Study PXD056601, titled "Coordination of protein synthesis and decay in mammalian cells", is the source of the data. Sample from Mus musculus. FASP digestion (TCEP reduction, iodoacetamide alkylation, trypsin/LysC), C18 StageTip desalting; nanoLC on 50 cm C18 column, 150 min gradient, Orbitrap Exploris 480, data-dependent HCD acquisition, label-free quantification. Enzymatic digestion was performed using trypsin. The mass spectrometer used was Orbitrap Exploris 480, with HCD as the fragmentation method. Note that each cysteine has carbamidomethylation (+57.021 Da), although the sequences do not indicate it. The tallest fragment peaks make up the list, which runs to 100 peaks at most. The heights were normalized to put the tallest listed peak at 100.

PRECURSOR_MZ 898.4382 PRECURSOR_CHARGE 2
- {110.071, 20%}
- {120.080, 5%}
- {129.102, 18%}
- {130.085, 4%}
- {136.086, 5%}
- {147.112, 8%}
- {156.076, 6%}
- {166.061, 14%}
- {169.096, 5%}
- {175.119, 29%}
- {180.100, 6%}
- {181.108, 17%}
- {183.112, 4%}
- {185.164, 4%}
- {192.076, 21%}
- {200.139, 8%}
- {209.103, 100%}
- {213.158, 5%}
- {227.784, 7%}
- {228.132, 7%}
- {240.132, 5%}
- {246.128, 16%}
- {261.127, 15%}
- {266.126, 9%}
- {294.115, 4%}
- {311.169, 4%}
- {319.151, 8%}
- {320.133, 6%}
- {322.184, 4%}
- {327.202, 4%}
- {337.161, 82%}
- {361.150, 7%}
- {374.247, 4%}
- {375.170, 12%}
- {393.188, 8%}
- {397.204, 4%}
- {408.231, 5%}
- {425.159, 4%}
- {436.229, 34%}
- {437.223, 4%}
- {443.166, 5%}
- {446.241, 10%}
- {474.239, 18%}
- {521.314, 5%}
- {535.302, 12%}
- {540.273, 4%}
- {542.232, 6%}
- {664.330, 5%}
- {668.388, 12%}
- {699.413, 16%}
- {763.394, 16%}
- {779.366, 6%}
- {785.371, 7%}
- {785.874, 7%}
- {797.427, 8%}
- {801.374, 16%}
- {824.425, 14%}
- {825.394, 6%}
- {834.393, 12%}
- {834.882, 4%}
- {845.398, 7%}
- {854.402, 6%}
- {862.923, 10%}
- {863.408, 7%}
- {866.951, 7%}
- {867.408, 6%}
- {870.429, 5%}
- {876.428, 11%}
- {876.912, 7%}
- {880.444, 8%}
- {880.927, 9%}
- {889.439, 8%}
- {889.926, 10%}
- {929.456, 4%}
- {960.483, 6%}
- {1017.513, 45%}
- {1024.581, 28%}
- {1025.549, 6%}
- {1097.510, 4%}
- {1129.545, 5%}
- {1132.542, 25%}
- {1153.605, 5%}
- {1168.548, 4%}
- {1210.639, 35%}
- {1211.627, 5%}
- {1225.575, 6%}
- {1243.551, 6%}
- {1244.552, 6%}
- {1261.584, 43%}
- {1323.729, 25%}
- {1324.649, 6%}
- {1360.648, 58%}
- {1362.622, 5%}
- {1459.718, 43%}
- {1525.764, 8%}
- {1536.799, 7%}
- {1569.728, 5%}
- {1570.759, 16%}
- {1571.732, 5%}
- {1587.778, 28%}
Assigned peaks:
175.119 → y_1 +R
374.247 → y_3 +AK
521.314 → y_4 +F
668.388 → y_5 +F
797.427 → y_6 +E
960.483 → y_7 +Y
1017.513 → y_8 +G
1132.542 → y_9 +D
1261.584 → y_10 +E
1360.648 → y_11 +V
1459.718 → y_12 +V
1587.778 → y_13 +Q
862.923 → y_14(2+) +H
209.103 → b_2 +AH
337.161 → b_3 +Q
436.229 → b_4 +V
535.302 → b_5 +V
779.366 → b_7 +ED
1244.552 → y_10-NH3
1570.759 → y_13-NH3
785.874 → y_13-NH3(2+)
854.402 → y_14-NH3(2+)
319.151 → b_3-H2O
320.133 → b_3-NH3
181.108 → a_2
408.231 → a_4
889.439 → precursor-H2O(2+)
889.926 → precursor-NH3(2+)
200.139 → int. AK
228.132 → int. QV
266.126 → int. HQ
327.202 → int. QVV
110.071 → immonium H
120.080 → immonium F
Best match: AHQVVEDGYEFFAKR - 99%
Formula: C82H118N22O24 | Theoretical neutral mass: 1794.8689 Da | Matched intensity: 55% | Precursor neutral mass: 1794.862 Da